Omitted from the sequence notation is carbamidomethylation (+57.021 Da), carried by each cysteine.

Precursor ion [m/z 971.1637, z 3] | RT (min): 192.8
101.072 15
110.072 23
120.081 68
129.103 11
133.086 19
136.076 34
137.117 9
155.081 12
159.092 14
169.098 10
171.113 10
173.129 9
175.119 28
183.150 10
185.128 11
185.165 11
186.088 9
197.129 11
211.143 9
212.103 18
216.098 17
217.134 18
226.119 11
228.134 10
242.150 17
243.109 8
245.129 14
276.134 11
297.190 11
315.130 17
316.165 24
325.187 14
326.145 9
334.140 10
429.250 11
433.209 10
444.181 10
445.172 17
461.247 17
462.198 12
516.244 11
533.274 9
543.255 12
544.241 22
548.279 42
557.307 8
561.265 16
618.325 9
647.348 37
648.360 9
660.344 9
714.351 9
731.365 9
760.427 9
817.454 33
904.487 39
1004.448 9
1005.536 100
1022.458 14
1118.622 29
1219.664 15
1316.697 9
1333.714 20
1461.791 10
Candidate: QGEFVVAM(+15.99)GSPFALQNTITSGIVSSAQR, probability 0.99
Modifications: oxidation on M8
Molecular formula: C126H203N35O42S
Calculated mass: 2910.4546 Da
Explained intensity: 73%
Protein: Serine protease HTRA2, mitochondrial (HTRA2, O43464)
Location: 253-280
Species: Homo sapiens
Order not shown by the fragments: Q1-G2, M8-S10, P11-L14, S25-Q27
Fragment annotation:
175.119 → y(1) +R
461.247 → y(4) +SAQ
548.279 → y(5) +S
647.348 → y(6) +V
760.427 → y(7) +I
817.454 → y(8) +G
904.487 → y(9) +S
1005.536 → y(10) +T
1118.622 → y(11) +I
1219.664 → y(12) +T
1333.714 → y(13) +N
1461.791 → y(14) +Q
186.088 → b(2) +QG
315.130 → b(3) +E
462.198 → b(4) +F
561.265 → b(5) +V
660.344 → b(6) +V
731.365 → b(7) +A
1022.458 → b(10) +M(+15.99)GS
1316.697 → y(13)-NH3
444.181 → b(4)-H2O
445.172 → b(4)-NH3
543.255 → b(5)-H2O
544.241 → b(5)-NH3
714.351 → b(7)-NH3
1004.448 → b(10)-H2O
101.072 → a(1)
533.274 → a(5)
171.113 → internal VA
185.128 → internal AL
216.098 → internal NT
217.134 → internal PF-CO
242.150 → internal LQ
243.109 → internal QN
245.129 → internal PF
316.165 → internal PFA
334.140 → internal GEF
429.250 → internal PFAL
433.209 → internal GEFV
557.307 → internal PFALQ
120.081 → immonium F

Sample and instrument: The origin of the sample is Homo sapiens. Experimental condition: material: breast tumour tissue (FFPE) spiked with super-SILAC mix. The proteins were cleaved with trypsin. The technique used to fragment the peptides was HCD.